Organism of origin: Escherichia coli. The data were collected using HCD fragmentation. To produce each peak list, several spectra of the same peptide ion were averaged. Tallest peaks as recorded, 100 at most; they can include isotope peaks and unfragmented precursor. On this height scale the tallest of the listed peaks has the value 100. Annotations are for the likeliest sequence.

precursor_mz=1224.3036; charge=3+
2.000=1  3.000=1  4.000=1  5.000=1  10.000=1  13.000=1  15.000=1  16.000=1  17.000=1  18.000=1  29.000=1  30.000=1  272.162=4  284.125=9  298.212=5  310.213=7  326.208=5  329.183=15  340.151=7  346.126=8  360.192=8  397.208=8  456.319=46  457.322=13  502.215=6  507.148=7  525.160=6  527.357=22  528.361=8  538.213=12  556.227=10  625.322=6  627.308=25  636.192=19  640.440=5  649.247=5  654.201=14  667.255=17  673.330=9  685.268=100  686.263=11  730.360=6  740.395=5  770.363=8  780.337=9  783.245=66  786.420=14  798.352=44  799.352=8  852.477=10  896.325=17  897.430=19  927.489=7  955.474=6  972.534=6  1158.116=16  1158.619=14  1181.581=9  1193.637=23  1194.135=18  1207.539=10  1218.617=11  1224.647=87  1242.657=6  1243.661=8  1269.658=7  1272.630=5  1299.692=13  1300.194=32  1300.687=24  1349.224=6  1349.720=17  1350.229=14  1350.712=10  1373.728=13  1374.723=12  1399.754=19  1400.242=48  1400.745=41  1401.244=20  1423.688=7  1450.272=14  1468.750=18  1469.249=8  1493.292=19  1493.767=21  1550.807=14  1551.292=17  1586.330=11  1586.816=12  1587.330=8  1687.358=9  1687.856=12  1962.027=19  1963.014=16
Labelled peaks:
272.16  internal ALS
298.21  b3
310.21  internal PLV
456.32  y4
457.32  y4 M+1
527.36  y5
528.36  y5 M+1
640.44  y6
955.47  b10-H2O
972.53  y17++
1158.12  y20++
1158.62  y20++ M+1
1193.64  y21++
1194.14  y21++ M+1
1300.19  y23++
1300.69  y23++ M+1
1349.72  y24++
1350.23  y24++ M+1
1350.71  y24++ M+2
1400.24  y25++
1400.75  y25++ M+1
1401.24  y25++ M+2
1493.29  y27++
1550.81  y28++
1551.29  y28++ M+1
1586.33  y29++
1586.82  y29++ M+1
1587.33  y29++ M+2
1687.36  y31++
1687.86  y31++ M+1
Candidate: IALSDADSVTVNVAGWQGEISREQFN[+0.9840]ELIAPLVK
Confidence: 90%
Formula: C163H260N42O54; Cleavages seen: 13 of 33; Protein match: Chaperone protein HscA (hscA, P0A6Z1); Protein positions: 276-309